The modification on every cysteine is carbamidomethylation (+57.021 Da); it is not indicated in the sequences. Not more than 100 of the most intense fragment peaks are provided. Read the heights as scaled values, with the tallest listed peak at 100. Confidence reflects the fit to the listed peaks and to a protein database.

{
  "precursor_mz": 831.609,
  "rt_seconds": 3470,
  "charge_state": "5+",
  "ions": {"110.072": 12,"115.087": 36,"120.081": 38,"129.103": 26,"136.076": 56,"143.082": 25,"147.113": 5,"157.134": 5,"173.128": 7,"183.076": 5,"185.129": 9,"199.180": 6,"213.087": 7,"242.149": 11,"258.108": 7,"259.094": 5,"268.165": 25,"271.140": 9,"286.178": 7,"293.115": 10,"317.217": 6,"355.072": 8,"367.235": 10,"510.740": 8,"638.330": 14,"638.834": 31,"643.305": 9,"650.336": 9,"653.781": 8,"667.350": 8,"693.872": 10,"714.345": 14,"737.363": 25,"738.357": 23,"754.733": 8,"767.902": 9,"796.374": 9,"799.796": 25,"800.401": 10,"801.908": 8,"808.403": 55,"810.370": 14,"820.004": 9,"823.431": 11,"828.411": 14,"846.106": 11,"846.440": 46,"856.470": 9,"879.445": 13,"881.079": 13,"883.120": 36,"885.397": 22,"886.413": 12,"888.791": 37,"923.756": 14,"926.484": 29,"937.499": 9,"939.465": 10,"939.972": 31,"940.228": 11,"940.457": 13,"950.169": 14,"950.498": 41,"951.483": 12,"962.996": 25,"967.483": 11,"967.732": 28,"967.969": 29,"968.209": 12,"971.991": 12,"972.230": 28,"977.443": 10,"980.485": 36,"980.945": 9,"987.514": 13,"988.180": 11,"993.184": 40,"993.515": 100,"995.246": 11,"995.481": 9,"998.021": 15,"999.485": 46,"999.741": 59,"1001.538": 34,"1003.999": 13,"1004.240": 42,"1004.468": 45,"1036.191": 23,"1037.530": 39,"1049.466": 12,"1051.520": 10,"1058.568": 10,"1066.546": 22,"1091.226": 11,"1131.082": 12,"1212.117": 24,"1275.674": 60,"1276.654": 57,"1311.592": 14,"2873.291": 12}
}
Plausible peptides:
1. AAQEDKAGNYEEALQLYQHAVQYFLHVVKYEAQGDK, near certain
PTMs: none
Theoretical neutral mass: 4153.0181 Da
Share of listed intensity explained: 37%
Cleavages seen: 18 of 35
From protein: Vacuolar protein sorting-associated protein 4B (VPS4B, O75351)
Position in protein: 18-53
Precursor neutral mass: 4153.009 Da
Order not shown by the fragments: E4-K6, G8-N9, Y17-Q18, A20-F24, L25-V27, V28-K29, Y30-D35
Matched peaks:
110.07,imm H
115.09,a2
120.08,imm F
129.10,y1-H2O
136.08,imm Y
143.08,b2
147.11,y1
271.14,b3
643.31,b6
653.78,b12^2
693.87,y12^2
714.35,b7
808.40,y20^3
810.37,y7
846.11,y21^3
885.40,b9
888.79,y22^3
926.48,y23^3
950.17,y24^3
950.50,y24^3 M+1
993.18,y25^3
993.52,y25^3 M+1
998.02,y17^2
1036.19,y26^3
1037.53,y9
1066.55,y18^2
1212.12,y20^2

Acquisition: The sample comes from Homo sapiens. Enzyme: trypsin. Fragmentation: HCD.